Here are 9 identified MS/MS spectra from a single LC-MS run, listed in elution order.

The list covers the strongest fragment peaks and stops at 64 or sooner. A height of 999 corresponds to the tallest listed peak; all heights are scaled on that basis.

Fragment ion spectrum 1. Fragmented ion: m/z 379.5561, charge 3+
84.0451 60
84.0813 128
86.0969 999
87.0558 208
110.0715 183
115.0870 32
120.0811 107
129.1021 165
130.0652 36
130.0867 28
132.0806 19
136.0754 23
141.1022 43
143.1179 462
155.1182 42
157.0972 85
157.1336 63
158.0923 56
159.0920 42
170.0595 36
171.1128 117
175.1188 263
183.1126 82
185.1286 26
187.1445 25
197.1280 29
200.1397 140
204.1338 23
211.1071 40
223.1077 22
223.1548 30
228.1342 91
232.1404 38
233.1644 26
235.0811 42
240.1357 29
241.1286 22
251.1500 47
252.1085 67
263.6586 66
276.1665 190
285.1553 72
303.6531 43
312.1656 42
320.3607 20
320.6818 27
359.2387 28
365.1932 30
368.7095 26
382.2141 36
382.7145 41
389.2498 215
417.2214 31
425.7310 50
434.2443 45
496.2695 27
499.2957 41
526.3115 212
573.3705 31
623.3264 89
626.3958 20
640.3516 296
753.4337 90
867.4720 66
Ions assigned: 175.1188 y(1) +R, 276.1665 y(2) +T, 389.2498 y(3) +L, 526.3115 y(4) +H, 263.6586 y(4)(2+), 640.3516 y(5) +N, 320.6818 y(5)(2+), 753.4337 y(6) +L, 867.4720 y(7) +N, 434.2443 y(7)(2+), 157.0972 b(2) +VG, 158.0923 y(1)-17, 623.3264 y(5)-17, 312.1656 y(5)-17(2+), 368.7095 y(6)-17(2+), 425.7310 y(7)-17(2+), 129.1021 a(2), 143.1179 int. GL-28, 171.1128 int. GL, 200.1397 int. LN-28, 223.1548 int. HL-28, 228.1342 int. LN, 251.1500 int. HL, 252.1085 int. NH, 285.1553 int. GLN, 365.1932 int. LNH, 86.0969 Imm-L/I, 87.0558 Imm-N, 110.0715 Imm-H
ID: VGLNLNHLTR (0.99)
PTMs: none; Precursor mass error: +0.2 ppm; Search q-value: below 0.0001; Source protein: Protein translocase subunit SecA (secA, A0A0B6AHV7); Residues whose order the peaks leave open: V1-G2

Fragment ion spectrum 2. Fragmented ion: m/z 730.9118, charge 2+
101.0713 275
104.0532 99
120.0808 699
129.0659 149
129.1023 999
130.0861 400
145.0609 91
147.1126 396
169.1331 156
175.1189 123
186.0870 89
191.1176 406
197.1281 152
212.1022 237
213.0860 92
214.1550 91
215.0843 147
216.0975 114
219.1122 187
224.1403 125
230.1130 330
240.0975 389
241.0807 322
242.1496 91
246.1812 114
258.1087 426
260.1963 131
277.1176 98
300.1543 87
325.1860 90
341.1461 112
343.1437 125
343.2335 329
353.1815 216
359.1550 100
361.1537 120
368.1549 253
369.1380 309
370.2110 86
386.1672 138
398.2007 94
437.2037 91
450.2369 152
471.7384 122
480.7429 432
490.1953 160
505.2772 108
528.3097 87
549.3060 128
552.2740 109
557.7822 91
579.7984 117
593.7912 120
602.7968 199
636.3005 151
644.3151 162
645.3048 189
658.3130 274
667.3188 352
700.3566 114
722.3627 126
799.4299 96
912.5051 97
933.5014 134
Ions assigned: 147.1126 y(1) +K, 246.1812 y(2) +V, 450.2369 y(4) +CT, 549.3060 y(5) +V, 933.5014 y(9), 528.3097 b(5), 700.3566 b(7) +GD, 799.4299 b(8) +V, 912.5051 b(9) +I, 129.1023 y(1)-18, 130.0861 y(1)-17, 398.2007 b(4)-17
ID: KTANIGDVIVCTVK (0.90)
PTMs: none; Precursor mass error: +1.5 ppm; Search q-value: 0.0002; Source protein: Large ribosomal subunit protein uL14 (rplN, A0A0B6AKP7); Residues whose order the peaks leave open: K1-I5, G6-D7, C11-T12

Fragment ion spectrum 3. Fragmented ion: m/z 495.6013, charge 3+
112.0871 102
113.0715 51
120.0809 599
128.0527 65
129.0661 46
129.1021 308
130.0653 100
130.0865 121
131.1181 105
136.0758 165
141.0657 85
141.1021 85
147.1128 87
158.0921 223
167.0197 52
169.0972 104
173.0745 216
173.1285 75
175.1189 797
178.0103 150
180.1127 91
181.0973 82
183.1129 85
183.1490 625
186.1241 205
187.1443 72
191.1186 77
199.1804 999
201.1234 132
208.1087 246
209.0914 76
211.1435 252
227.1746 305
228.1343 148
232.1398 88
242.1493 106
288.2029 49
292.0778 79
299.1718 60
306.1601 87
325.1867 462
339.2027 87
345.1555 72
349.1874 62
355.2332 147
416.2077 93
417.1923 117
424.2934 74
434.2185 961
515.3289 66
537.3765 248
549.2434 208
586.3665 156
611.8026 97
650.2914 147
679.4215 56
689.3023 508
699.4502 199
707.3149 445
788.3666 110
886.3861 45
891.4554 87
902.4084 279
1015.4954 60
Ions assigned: 175.1189 y(1) +R, 306.1601 y(2) +M, 434.2185 y(3) +Q, 549.2434 y(4) +D, 650.2914 y(5) +T, 707.3149 y(6) +G, 227.1746 b(2) +IL, 355.2332 b(3) +Q, 679.4215 b(6) +PIN, 158.0921 y(1)-17, 416.2077 y(3)-18, 417.1923 y(3)-17, 689.3023 y(6)-18, 345.1555 y(6)-18(2+), 788.3666 y(7)-18, 902.4084 y(8)-18, 1015.4954 y(9)-18, 199.1804 a(2), 183.1490 int. PI-28, 211.1435 int. PI, 228.1343 int. IN, 242.1493 int. LQ, 325.1867 int. PIN, 339.2027 int. LQP, 112.0871 Imm-R-17
ID: ILQPINVGTDQMR (0.99)
PTMs: none; Precursor mass error: +0.3 ppm; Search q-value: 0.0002; Source protein: Type 2 lantibiotic biosynthesis LanM family protein (lanM, A0A0B6B0E3); Residues whose order the peaks leave open: P4-N6

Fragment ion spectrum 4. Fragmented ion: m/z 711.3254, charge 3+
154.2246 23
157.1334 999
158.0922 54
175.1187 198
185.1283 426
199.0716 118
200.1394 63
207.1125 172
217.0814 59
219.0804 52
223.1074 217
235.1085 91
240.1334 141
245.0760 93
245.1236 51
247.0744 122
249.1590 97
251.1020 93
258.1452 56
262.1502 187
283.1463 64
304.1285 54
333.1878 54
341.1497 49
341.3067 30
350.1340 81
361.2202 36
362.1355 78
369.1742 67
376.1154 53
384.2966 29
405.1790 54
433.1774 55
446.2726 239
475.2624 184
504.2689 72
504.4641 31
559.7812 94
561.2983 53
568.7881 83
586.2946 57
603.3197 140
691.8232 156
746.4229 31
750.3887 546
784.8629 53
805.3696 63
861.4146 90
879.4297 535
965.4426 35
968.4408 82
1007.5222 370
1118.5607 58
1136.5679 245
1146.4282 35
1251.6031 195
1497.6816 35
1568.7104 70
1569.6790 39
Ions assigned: 175.1187 y(1) +R, 262.1502 y(2) +S, 361.2202 y(3) +V, 475.2624 y(4) +N, 603.3197 y(5) +Q, 750.3887 y(6) +F, 879.4297 y(7) +E, 1007.5222 y(8) +K, 504.2689 y(8)(2+), 1136.5679 y(9) +E, 568.7881 y(9)(2+), 1251.6031 y(10) +D, 691.8232 y(11)(2+) +M, 1497.6816 y(12) +D, 1568.7104 y(13) +A, 784.8629 y(13)(2+), 185.1283 b(2) +AL, 158.0922 y(1)-17, 245.1236 y(2)-17, 586.2946 y(5)-17, 861.4146 y(7)-18, 1118.5607 y(9)-18, 559.7812 y(9)-18(2+), 157.1334 a(2), 199.0716 int. ES-18, 207.1125 int. YA-28, 217.0814 int. ES, 219.0804 int. DM-28, 223.1074 int. SY-28, 235.1085 int. YA, 240.1334 int. EK-18, 245.0760 int. DE, 247.0744 int. DM, 251.1020 int. SY, 258.1452 int. EK, 350.1340 int. YAD, 376.1154 int. MDE, 405.1790 int. EFQ
ID: ALESYADMDEKEFQNVSR (0.99)
PTMs: none; Precursor mass error: +0.7 ppm; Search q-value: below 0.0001; Source protein: Glycosyl transferases group 1 family protein (BG04_3424, A0A0B6ANI9); Residues whose order the peaks leave open: A1-L2, E3-Y5

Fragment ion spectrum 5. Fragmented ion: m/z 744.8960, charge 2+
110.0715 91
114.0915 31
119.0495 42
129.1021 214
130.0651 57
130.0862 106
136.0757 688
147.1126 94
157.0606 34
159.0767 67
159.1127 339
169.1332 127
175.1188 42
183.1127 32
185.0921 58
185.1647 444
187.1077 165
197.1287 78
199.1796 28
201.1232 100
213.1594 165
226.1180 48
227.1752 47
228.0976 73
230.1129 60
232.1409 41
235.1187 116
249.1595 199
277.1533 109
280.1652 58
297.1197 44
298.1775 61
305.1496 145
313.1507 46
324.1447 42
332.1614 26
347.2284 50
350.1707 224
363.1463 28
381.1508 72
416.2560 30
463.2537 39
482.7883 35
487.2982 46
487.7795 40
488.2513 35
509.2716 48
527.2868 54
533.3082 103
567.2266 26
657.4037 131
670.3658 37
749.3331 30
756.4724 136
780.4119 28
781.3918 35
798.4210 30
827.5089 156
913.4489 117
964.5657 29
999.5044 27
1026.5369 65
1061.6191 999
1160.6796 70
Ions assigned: 147.1126 y(1) +K, 347.2284 y(3) +SI, 533.3082 y(4) +W, 670.3658 y(5) +H, 798.4210 y(6) +Q, 913.4489 y(7) +D, 1026.5369 y(8) +I, 187.1077 b(2) +SV, 350.1707 b(3) +Y, 463.2537 b(4) +L, 129.1021 y(1)-18, 130.0862 y(1)-17, 780.4119 y(6)-18, 781.3918 y(6)-17, 332.1614 b(3)-18, 159.1127 a(2), 381.1508 int. DQH, 567.2266 int. DQHW, 110.0715 Imm-H, 136.0757 Imm-Y
ID: SVYLIDQHWSIK (0.99)
PTMs: none; Precursor mass error: +0.1 ppm; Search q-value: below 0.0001; Source protein: Ribonucleoside-diphosphate reductase (BG04_1875, A0A0B6AI11); Residues whose order the peaks leave open: S1-V2, S10-I11
Likely co-fragmented peptide: IVTGSSPVTTQVPHAVGIALAGR (3+, m/z 744.42): 175.1188 y(1), 213.1594 b(2), 232.1409 y(2), 487.2982 y(5), 657.4037 y(7), 756.4724 y(8), 827.5089 y(9), 964.5657 y(10), 1061.6191 y(11)

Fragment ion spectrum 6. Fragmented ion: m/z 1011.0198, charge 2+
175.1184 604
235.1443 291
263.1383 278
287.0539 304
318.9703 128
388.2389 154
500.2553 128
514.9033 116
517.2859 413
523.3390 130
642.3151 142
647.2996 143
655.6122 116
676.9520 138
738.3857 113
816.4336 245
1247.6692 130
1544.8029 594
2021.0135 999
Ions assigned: 175.1184 y(1) +R, 388.2389 y(3) +GR, 517.2859 y(4) +E, 816.4336 y(7) +ALD, 1544.8029 y(14), 263.1383 b(2) +YV, 500.2553 y(4)-17, 647.2996 b(6)-18, 235.1443 a(2)
ID: YVVDTSVVLNDALDEGRR (0.90)
PTMs: none; Precursor mass error: +1.2 ppm; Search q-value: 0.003; Source protein: Adenylosuccinate synthetase (purA, A0A0B6AKS1); Residues whose order the peaks leave open: Y1-V2, V3-D4, T5-D11, A12-D14, G16-R17

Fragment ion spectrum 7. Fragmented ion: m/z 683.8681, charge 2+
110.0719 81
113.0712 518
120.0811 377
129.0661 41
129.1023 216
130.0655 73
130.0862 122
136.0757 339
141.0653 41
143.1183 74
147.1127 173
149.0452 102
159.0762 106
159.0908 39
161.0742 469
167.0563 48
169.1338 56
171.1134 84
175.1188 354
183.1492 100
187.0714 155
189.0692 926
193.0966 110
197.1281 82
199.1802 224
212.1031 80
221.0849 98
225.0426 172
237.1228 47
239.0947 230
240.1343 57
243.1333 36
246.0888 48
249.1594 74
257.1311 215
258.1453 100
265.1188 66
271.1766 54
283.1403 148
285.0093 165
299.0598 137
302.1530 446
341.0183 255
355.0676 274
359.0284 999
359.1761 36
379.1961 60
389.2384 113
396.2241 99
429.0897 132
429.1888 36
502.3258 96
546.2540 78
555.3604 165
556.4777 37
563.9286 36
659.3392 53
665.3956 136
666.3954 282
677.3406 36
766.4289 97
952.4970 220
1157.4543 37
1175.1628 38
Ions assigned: 147.1127 y(1) +K, 389.2384 y(3) +LE, 502.3258 y(4) +L, 766.4289 y(6) +TY, 952.4970 y(8) +GE, 189.0692 b(2) +GM, 302.1530 b(3) +I, 129.1023 y(1)-18, 130.0862 y(1)-17, 258.1453 y(2)-18, 161.0742 a(2), 136.0757 Imm-Y
ID: GMIIGETYLLEK (0.99)
PTMs: none; Precursor mass error: +0.2 ppm; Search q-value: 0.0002; Source protein: Cyclic pyranopterin monophosphate synthase (moaC, A0A0B6AMK5); Residues whose order the peaks leave open: G1-M2, G5-E6, T7-Y8, L10-E11

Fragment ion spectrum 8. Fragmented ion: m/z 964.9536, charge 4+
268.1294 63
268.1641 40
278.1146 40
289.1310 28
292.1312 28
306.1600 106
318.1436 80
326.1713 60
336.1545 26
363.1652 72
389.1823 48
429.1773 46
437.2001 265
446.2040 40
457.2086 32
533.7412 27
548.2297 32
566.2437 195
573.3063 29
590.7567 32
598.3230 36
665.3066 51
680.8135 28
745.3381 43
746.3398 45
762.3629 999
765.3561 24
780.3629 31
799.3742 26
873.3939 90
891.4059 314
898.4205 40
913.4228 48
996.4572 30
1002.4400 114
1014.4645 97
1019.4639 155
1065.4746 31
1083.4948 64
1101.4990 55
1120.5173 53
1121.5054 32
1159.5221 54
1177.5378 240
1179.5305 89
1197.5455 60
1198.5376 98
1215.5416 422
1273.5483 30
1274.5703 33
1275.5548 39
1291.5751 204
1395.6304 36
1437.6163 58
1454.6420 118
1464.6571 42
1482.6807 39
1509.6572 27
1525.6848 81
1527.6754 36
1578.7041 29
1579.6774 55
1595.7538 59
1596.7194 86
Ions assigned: 306.1600 y(2) +MR, 437.2001 y(3) +M, 566.2437 y(4) +E, 665.3066 y(5) +V, 762.3629 y(6) +P, 891.4059 y(7) +E, 446.2040 y(7)(2+), 1019.4639 y(8) +Q, 1120.5173 y(9) +T, 1177.5378 y(10) +G, 1291.5751 y(11) +N, 1454.6420 y(12) +Y, 1525.6848 y(13) +A, 1596.7194 y(14) +A, 913.4228 b(9), 457.2086 b(9)(2+), 1014.4645 b(10) +T, 1101.4990 b(11) +S, 1215.5416 b(12) +N, 289.1310 y(2)-17, 548.2297 y(4)-18, 745.3381 y(6)-17, 873.3939 y(7)-18, 1002.4400 y(8)-17, 1159.5221 y(10)-18, 1273.5483 y(11)-18, 1437.6163 y(12)-17, 1578.7041 y(14)-18, 1579.6774 y(14)-17, 996.4572 b(10)-18, 1083.4948 b(11)-18, 1197.5455 b(12)-18, 1395.6304 b(14)-18, 1482.6807 b(15)-18, 1595.7538 b(16)-18, 898.4205 b(18)-17(2+), 278.1146 int. YN, 292.1312 int. QY, 318.1436 int. YAT-18, 326.1713 int. EPV, 336.1545 int. YAT, 363.1652 int. AQY, 598.3230 int. PTSIAQ
ID: AMTNLASHSTSNPTSIAQYATIAAYNGTQEPVEMMR (0.90)
PTMs: none; Precursor mass error: -0.3 ppm; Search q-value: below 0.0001; Source protein: Aminotransferase (BG04_3691, A0A0B6AX63); Residues whose order the peaks leave open: A1-S9, P13-I22, M35-R36

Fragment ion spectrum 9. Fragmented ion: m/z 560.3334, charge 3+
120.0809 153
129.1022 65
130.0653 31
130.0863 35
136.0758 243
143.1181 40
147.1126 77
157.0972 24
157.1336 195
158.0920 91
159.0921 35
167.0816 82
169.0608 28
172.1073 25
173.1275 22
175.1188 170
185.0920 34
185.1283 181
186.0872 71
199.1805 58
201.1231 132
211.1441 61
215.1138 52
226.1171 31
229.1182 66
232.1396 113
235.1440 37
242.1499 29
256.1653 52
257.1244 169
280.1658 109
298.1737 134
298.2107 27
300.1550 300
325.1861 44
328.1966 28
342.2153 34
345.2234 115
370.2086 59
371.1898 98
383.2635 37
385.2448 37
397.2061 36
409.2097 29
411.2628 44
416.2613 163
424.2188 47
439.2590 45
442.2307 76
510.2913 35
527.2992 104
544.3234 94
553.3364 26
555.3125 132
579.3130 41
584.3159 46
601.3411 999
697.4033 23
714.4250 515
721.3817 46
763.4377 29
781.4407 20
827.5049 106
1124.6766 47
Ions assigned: 175.1188 y(1) +R, 232.1396 y(2) +G, 345.2234 y(3) +I, 416.2613 y(4) +A, 544.3234 y(5) +Q, 601.3411 y(6) +G, 714.4250 y(7) +L, 827.5049 y(8) +I, 1124.6766 y(11) +PSL, 185.1283 b(2) +LA, 300.1550 b(3) +D, 555.3125 b(6) +IAA, 158.0920 y(1)-17, 215.1138 y(2)-17, 328.1966 y(3)-17, 584.3159 y(6)-17, 697.4033 y(7)-17, 721.3817 b(8)-18, 157.1336 a(2), 157.0972 int. PS-28, 167.0816 int. PS-18, 173.1275 int. SL-28, 185.0920 int. PS, 186.0872 int. GQ, 201.1231 int. SL, 229.1182 int. DI, 242.1499 int. AIG, 256.1653 int. IAA, 257.1244 int. GQA, 280.1658 int. PSL-18, 298.1737 int. PSL, 370.2086 int. LGQA, 371.1898 int. ADIA, 411.2628 int. PSLI
ID: LADIAAPSLILGQAIGR (0.95)
PTMs: none; Precursor mass error: +0.4 ppm; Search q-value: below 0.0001; Source protein: Phosphatidylglycerol--prolipoprotein diacylglyceryl transferase (lgt, A0A0B6AL67); Residues whose order the peaks leave open: L1-A2, I4-A6, P7-L9

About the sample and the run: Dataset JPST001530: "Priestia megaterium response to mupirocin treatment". Species: Priestia megaterium NBRC 15308 = ATCC 14581. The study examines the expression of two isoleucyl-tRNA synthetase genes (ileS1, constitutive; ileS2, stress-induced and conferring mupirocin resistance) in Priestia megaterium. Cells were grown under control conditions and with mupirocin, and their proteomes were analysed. Sample details: strain: NBRC 15308 (ATCC 14581). The proteins had been digested by trypsin. Recorded on Q Exactive.